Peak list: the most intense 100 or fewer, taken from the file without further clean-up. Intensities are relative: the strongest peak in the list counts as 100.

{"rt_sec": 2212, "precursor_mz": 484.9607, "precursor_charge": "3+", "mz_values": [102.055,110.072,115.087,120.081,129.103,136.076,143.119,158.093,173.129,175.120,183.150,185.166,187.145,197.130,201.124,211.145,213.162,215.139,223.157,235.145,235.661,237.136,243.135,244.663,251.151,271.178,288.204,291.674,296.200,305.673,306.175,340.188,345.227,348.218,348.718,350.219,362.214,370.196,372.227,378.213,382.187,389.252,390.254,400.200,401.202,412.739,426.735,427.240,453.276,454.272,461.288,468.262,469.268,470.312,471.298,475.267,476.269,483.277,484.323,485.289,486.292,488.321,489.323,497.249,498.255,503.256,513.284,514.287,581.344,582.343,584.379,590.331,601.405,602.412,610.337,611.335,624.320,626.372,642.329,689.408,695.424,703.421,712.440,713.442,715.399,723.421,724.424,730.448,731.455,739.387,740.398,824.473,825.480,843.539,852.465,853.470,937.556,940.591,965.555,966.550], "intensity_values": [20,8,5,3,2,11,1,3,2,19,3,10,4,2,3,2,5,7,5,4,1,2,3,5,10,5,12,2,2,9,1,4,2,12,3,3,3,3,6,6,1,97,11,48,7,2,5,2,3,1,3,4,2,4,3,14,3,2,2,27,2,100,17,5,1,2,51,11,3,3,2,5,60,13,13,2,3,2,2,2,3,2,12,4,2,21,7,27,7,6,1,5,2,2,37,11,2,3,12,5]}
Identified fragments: y1 at 175.12, y2 at 288.20, y3 at 389.25, y4 at 488.32, y4++ at 244.66, y5 at 601.41, y6 at 730.45, y7 at 843.54, y8 at 940.59, b3 at 400.20, b4 at 513.28, b5 at 610.34, b5++ at 305.67, b6 at 723.42, b6++ at 362.21, b7 at 852.47, b7++ at 426.74, b8 at 965.56, b8++ at 483.28, y1-NH3 at 158.09, y2-NH3 at 271.18, y3-NH3 at 372.23, y4-H2O at 470.31, y4-NH3 at 471.30, y4-H2O++ at 235.66, y5-NH3 at 584.38, y6-H2O at 712.44, b3-H2O at 382.19, a2 at 235.15, a4 at 485.29, a5 at 582.34, a6 at 695.42, a7 at 824.47, a8 at 937.56, int. VT-CO at 173.13, int. LP-CO at 183.15, int. LV-CO at 185.17, int. TL-CO at 187.15, int. TL-H2O at 197.13, int. VT at 201.12, int. LP at 211.15, int. LV at 213.16, int. TL at 215.14, int. HL-CO at 223.16, int. VH at 237.14, int. LE at 243.14, int. HL at 251.15, int. PLE at 340.19, int. VHL at 350.22, int. LPLE at 453.28, int. HLPL at 461.29, imm. E at 102.06, imm. H at 110.07, imm. Y at 136.08, b5++ isotope at 306.18, y3 isotope at 390.25, b3 isotope at 401.20, b7++ isotope at 427.24, a4 isotope at 486.29, y4 isotope at 489.32, b4 isotope at 514.29, y5 isotope at 602.41, b5 isotope at 611.34, y6-H2O isotope at 713.44, b6 isotope at 724.42, y6 isotope at 731.46, a7 isotope at 825.48, b7 isotope at 853.47, b8 isotope at 966.55
Possible identities:
- YVHLPLELVTLR (0.99)
Formula: C69H113N17O17; Theoretical neutral mass: 1451.8500 Da; Mass error: +7.0 ppm; Matched intensity: 89%; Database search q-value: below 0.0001; Source protein: ATP-dependent 6-phosphofructokinase (pfkA, Q72AD6); Position in protein: 401-412; Protein's organism: Nitratidesulfovibrio vulgaris; Residues the ladder does not order: Y1-H3

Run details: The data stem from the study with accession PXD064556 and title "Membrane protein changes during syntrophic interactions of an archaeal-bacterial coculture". Organisms in this study: Nitratidesulfovibrio vulgaris str. Hildenborough and Methanococcus maripaludis S2. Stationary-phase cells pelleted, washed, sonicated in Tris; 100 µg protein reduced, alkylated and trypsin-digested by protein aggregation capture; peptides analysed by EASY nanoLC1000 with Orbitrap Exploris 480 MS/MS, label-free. Sample conditions: material: whole cells; medium: CCMA medium, anaerobic, 37 °C; time: stationary phase. The protease used was trypsin. Run on Orbitrap Exploris 480, fragmented with HCD.